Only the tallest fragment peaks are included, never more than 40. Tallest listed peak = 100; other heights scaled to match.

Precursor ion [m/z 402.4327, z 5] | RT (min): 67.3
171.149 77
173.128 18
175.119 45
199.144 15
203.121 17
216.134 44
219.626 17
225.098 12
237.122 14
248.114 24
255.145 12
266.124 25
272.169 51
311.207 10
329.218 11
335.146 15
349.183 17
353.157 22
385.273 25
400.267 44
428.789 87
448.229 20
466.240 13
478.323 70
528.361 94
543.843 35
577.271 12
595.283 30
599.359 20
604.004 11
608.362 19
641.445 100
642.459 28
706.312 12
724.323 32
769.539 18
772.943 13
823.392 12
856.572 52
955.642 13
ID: VVGAHSLEEMVSKLKKPR
Match probability: 99%
Modified residues: none; Elemental formula: C88H154N26O25S; Monoisotopic mass: 2007.1299 Da; Intensity explained: 77%; From protein: 6-phosphogluconate dehydrogenase, decarboxylating (PGD, A0A9L0TPP8); Protein's organism: Equus caballus; Observed mass: 2007.127 Da
Fragment assignments: {"171.149": "a2", "175.119": "y1", "199.144": "b2", "216.134": "int SK", "225.098": "int HS", "255.145": "y2-NH3", "266.124": "int GAH", "272.169": "y2", "311.207": "int SKL-H2O", "329.218": "int SKL", "353.157": "int GAHS", "385.273": "y6^2", "400.267": "y3", "428.789": "y7^2", "478.323": "y8^2", "528.361": "y4", "543.843": "y9^2", "599.359": "y10-H2O^2", "604.004": "y16^3", "608.362": "y10^2", "641.445": "y5", "769.539": "y6", "772.943": "y13^2", "856.572": "y7", "955.642": "y8"}

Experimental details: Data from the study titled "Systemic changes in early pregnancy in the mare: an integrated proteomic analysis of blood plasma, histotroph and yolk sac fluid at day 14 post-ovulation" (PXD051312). The specimen is from Equus caballus. Peptides were generated by digestion with trypsin. Fragmentation method: HCD.